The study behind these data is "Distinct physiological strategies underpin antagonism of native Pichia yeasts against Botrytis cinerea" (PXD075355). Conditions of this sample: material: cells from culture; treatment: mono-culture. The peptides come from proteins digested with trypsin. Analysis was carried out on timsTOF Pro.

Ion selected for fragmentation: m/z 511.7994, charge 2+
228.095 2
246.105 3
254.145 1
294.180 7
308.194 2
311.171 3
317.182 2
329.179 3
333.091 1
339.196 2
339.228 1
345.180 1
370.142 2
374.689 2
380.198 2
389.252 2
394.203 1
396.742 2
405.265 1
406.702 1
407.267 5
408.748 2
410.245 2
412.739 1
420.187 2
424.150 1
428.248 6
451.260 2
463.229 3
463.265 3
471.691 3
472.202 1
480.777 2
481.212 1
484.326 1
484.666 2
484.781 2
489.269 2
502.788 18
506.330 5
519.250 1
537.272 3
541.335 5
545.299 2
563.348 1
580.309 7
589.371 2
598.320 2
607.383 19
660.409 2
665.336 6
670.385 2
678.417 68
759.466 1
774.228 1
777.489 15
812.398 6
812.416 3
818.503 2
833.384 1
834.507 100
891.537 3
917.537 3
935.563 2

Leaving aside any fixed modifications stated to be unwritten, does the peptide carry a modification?
None.

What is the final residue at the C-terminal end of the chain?
It is lysine (K).

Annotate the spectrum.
{"y2 +FK": 294.180, "y3 +I": 407.267, "y4 +V": 506.330, "y5 +T": 607.383, "y6 +A": 678.417, "y7 +V": 777.489, "y7^2": 389.252, "y8 +G": 834.507, "y9 +T": 935.563, "b3 +STG": 246.105, "b4 +V": 345.180, "y5-H2O": 589.371, "y6-H2O": 660.409, "y7-H2O": 759.466, "y8-H2O^2": 408.748, "y9-H2O": 917.537, "b3-H2O": 228.095, "b7-H2O": 598.320, "a4": 317.182, "precursor-H2O^2": 502.788}

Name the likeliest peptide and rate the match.
1. STGVATVIFK: secure

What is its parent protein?
RRM domain-containing protein (CAS74_001174, A0A1Z8JW10, Pichia kudriavzevii), residues 173 to 182; number of other genes with the same peptide: 3.

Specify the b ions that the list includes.
b3 and b4.

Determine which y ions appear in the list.
y2, y3, y4, y5, y6, y7, y8 and y9.